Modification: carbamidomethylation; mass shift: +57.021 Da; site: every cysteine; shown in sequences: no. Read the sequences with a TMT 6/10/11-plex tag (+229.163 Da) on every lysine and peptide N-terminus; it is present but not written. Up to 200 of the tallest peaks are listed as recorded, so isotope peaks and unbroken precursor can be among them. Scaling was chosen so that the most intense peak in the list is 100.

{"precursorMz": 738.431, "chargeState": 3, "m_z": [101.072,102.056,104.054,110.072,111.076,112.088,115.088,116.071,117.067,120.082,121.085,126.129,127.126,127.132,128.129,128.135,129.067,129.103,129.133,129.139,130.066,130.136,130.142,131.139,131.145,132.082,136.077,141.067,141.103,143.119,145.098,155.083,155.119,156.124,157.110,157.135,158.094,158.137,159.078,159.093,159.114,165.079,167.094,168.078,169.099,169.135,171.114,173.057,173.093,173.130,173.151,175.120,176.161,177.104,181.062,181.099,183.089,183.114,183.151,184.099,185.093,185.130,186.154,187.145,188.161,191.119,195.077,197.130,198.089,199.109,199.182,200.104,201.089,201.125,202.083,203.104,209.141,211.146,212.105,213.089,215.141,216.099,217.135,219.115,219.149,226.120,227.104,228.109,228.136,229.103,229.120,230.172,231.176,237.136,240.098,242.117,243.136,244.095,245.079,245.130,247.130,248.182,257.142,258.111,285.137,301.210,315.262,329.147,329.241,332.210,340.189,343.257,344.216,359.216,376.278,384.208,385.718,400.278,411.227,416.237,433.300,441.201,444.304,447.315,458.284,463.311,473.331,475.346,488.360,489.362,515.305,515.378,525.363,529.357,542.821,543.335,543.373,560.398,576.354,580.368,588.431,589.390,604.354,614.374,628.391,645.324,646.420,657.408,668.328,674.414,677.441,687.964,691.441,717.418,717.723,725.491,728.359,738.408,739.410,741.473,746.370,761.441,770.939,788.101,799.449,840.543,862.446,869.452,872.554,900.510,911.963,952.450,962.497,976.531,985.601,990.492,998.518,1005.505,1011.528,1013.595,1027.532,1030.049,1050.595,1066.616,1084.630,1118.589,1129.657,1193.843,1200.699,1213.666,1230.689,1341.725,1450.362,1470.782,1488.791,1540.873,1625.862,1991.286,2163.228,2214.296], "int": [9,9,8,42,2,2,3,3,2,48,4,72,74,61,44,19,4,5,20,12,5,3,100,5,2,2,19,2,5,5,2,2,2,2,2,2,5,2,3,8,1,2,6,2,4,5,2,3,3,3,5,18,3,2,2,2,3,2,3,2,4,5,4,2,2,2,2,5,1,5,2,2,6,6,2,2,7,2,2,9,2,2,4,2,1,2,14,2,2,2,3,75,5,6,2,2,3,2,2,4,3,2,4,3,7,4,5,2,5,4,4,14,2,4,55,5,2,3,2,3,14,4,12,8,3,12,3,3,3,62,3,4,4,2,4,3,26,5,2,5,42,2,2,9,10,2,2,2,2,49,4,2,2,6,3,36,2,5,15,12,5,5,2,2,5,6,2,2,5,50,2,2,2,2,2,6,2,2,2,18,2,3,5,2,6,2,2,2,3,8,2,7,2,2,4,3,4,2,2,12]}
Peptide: LTVMPEIAEQFHVLK - 99%
PTMs: only the fixed ones | Calculated mass: 2212.2695 Da | Share of listed intensity explained: 71% | Source protein: ATP synthase subunit delta (atpH, Q0K5M4) | Residues: 89-103 | Protein's organism: Cupriavidus necator
Assigned peaks:
| m/z | ion |
|---|---|
| 376.278 | y1 |
| 489.362 | y2 |
| 588.431 | y3 |
| 725.491 | y4 |
| 872.554 | y5 |
| 1129.657 | y7 |
| 1200.699 | y8 |
| 343.257 | b1 |
| 444.304 | b2 |
| 543.373 | b3 |
| 674.414 | b4 |
| 900.510 | b6 |
| 1013.595 | b7 |
| 1084.630 | b8 |
| 1213.666 | b9 |
| 1341.725 | b10 |
| 1488.791 | b11 |
| 1625.862 | b12 |
| 761.441 | y11-H2O^2+ |
| 525.363 | b3-H2O |
| 1066.616 | b8-H2O |
| 1470.782 | b11-H2O |
| 315.262 | a1 |
| 515.378 | a3 |
| 646.420 | a4 |
| 985.601 | a7 |
| 157.135 | int. IA-CO |
| 173.093 | int. AE-CO |
| 173.130 | int. TV-CO |
| 183.114 | int. TV-H2O |
| 185.130 | int. IA |
| 199.109 | int. PE-CO |
| 201.089 | int. AE |
| 201.125 | int. TV |
| 209.141 | int. HV-CO |
| 215.141 | int. EI-CO |
| 227.104 | int. PE |
| 229.103 | int. MP |
| 237.136 | int. HV |
| 240.098 | int. EQ-H2O |
| 243.136 | int. EI |
| 257.142 | int. FH-CO |
| 258.111 | int. EQ |
| 285.137 | int. FH |
| 329.147 | int. AEQ |
| 340.189 | int. PEI |
| 384.208 | int. FHV |
| 411.227 | int. PEIA |
| 668.328 | int. PEIAEQ |
| 101.072 | Imm-Q |
| 102.056 | Imm-E |
| 104.054 | Imm-M |
| 110.072 | Imm-H |
| 120.082 | Imm-F |
| 230.172 | tag ion |
| 126.129 | tag reporter |
| 127.126 | tag reporter |
| 127.132 | tag reporter |
| 128.129 | tag reporter |
| 128.135 | tag reporter |
| 129.133 | tag reporter |
| 129.139 | tag reporter |
| 130.136 | tag reporter |
| 130.142 | tag reporter |
| 131.139 | tag reporter |
| 131.145 | tag reporter |
| 111.076 | Imm-H isotope |
| 121.085 | Imm-F isotope |
| 228.109 | int. PE isotope |
| 231.176 | tag ion isotope |

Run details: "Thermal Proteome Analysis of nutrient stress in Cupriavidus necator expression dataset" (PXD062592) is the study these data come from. In terms of species, the sample is from Cupriavidus necator H16. Cells lysed in urea or heated over a 30–100 °C gradient then lysed; tryptic digestion, TMT-10plex labelling for thermal profiling; nano-LC C18, 300 min gradient; Q Exactive positive mode, top-12 DDA HCD; MaxQuant search. Conditions of this sample: strain: H16; material: cells. Digested with trypsin. Instrument of acquisition: Q Exactive. Peaks come from MaxQuant's processed lists, in which most multiply charged fragments are given as 1+.